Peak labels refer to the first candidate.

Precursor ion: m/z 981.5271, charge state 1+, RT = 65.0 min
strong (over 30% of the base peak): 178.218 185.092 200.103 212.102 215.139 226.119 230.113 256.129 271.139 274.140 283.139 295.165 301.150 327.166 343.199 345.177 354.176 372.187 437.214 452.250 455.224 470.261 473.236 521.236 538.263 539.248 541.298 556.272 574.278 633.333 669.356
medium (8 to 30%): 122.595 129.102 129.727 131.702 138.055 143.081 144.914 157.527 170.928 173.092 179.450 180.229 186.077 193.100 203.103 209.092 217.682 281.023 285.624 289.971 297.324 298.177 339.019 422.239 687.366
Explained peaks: 295.165 y2, 203.103 b2, 274.140 b3, 345.177 b4, 473.236 b5, 574.278 b6, 687.366 b7, 327.166 b4-H2O, 455.224 b5-H2O, 556.272 b6-H2O, 669.356 b7-H2O, 271.139 internal AAQ, 283.139 internal AQT-H2O, 301.150 internal AQT, 343.199 internal QTL, 372.187 internal TAAQ
First choice: TTAAQTLLY
Match confidence: 99%
Competing matches: n/a
Modified residues: none
Molecular formula: C44H72N10O15
Calculated monoisotopic mass: 980.5179 Da
Mass error: +2.0 ppm
Explained intensity: 35%
Backbone bonds with an ion: 6 of 8
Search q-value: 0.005
Source protein: Importin-8 (IPO8, O15397)
Taxon: Homo sapiens
Measured neutral mass: 980.520 Da

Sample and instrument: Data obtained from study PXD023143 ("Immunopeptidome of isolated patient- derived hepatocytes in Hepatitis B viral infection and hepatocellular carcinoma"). organism=Homo sapiens. The sample: extract: HLA-I bound peptides (immunoprecipitation). Take into account that no protease digestion was applied to these peptides. Acquired on Orbitrap Fusion Lumos with HCD.